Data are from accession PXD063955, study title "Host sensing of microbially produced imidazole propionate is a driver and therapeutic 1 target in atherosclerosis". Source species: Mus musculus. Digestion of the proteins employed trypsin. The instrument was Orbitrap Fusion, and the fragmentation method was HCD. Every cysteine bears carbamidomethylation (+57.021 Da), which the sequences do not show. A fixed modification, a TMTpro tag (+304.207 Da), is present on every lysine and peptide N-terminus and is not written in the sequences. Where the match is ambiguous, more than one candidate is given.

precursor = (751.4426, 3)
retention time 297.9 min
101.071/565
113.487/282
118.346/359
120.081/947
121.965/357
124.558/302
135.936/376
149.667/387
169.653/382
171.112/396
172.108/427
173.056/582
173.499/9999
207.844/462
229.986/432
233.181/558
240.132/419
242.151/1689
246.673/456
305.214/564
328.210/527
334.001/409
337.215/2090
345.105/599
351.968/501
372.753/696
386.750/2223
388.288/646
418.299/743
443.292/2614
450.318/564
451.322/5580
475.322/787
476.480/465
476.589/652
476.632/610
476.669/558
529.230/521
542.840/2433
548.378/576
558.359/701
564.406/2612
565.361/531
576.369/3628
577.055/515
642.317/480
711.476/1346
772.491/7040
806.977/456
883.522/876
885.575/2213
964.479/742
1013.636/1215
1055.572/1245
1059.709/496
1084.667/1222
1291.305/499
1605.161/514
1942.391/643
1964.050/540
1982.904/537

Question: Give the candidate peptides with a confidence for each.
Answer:
1) LGTPVLQALGDGDFIK - 0.99

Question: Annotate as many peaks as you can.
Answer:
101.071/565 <imm Q>
113.487/282 <n/a>
118.346/359 <n/a>
120.081/947 <imm F>
121.965/357 <n/a>
124.558/302 <n/a>
135.936/376 <n/a>
149.667/387 <n/a>
169.653/382 <n/a>
171.112/396 <LG internal>
172.108/427 <n/a>
173.056/582 <GD internal>
173.499/9999 <n/a>
207.844/462 <n/a>
229.986/432 <n/a>
233.181/558 <n/a>
240.132/419 <n/a>
242.151/1689 <LQ internal>
246.673/456 <n/a>
305.214/564 <whole tag>
328.210/527 <n/a>
334.001/409 <n/a>
337.215/2090 <n/a>
345.105/599 <GDGD internal>
351.968/501 <n/a>
372.753/696 <n/a>
386.750/2223 <n/a>
388.288/646 <n/a>
418.299/743 <b1>
443.292/2614 <n/a>
450.318/564 <n/a>
451.322/5580 <y1>
475.322/787 <b2>
476.480/465 <n/a>
476.589/652 <n/a>
476.632/610 <n/a>
476.669/558 <n/a>
529.230/521 <n/a>
542.840/2433 <n/a>
548.378/576 <a3>
558.359/701 <b3-H2O>
564.406/2612 <y2>
565.361/531 <n/a>
576.369/3628 <b3>
577.055/515 <n/a>
642.317/480 <n/a>
711.476/1346 <y3>
772.491/7040 <b5>
806.977/456 <n/a>
883.522/876 <y5>
885.575/2213 <b6>
964.479/742 <n/a>
1013.636/1215 <b7>
1055.572/1245 <y7>
1059.709/496 <n/a>
1084.667/1222 <b8>
1291.305/499 <n/a>
1605.161/514 <n/a>
1942.391/643 <n/a>
1964.050/540 <n/a>
1982.904/537 <n/a>